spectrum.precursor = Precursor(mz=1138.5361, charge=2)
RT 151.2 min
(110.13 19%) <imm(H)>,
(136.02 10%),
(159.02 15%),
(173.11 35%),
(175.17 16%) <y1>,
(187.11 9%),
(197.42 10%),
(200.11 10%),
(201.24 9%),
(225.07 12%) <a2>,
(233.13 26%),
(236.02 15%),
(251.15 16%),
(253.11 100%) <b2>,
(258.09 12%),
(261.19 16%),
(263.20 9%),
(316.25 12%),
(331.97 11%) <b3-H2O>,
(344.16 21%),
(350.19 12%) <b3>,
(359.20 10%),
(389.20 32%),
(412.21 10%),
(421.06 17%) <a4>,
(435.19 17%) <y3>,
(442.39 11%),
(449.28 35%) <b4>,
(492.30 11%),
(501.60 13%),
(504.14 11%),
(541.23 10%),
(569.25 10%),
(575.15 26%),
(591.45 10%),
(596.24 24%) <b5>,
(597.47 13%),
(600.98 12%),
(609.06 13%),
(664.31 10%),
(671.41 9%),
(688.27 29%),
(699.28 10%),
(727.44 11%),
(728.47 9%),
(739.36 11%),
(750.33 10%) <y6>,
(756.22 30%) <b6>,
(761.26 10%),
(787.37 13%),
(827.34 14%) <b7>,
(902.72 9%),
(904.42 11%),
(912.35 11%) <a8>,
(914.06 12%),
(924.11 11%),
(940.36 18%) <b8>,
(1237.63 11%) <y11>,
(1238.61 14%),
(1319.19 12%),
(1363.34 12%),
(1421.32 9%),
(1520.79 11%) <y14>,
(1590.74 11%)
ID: DHPVFC[Carbamidomethyl]ALVN[Deamidated]GEGEVTDFLR
Probability correct: 90%
Matched intensity: 37%
Cleavages seen: 11 of 19
From protein: Transcription elongation factor SPT6 (Supt6h, Q62383)
Residues: 791-810
Precursor neutral mass: 2275.058 Da
Residues the ladder does not order: D1-H2, N10-E14, V15-D17, F18-L19

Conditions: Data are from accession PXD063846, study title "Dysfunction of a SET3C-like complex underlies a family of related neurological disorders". The sample comes from Mus musculus. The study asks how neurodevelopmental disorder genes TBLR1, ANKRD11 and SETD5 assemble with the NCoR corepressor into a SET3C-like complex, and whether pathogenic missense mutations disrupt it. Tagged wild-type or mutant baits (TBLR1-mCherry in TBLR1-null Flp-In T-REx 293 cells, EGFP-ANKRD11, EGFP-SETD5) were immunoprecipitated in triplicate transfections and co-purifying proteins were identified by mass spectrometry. Proteins were proteolysed with trypsin. Fragmentation was carried out by HCD. Expect fragment mass errors of up to 0.5 m/z.